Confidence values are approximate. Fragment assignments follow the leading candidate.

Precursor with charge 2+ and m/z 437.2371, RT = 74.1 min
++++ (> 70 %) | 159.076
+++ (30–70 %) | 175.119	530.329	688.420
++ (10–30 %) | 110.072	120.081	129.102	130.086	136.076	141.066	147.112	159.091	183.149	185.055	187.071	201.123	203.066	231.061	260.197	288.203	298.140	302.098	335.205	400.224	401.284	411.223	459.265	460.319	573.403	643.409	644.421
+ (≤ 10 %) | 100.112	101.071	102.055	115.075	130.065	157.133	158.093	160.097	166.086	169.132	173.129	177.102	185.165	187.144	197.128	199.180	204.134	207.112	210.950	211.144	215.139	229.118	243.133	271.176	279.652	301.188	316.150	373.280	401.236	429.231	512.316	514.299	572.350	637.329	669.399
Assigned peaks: 175.12 y1 | 288.20 y2 | 401.28 y3 | 530.33 y4 | 643.41 y5 | 231.06 b2 | 158.09 y1-17 | 271.18 y2-17 | 512.32 y4-18 | 203.07 a2 | 316.15 a3 | 102.06 Imm-E
Candidates:
* DDIELLR - 0.99
Theoretical neutral mass: 872.4603 Da | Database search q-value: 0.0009 | Neutral mass: 872.460 Da | Residues whose order the peaks leave open: none

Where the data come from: The protease here was trypsin. For these measurements the instrument was Q Exactive HF and fragmentation was done by HCD.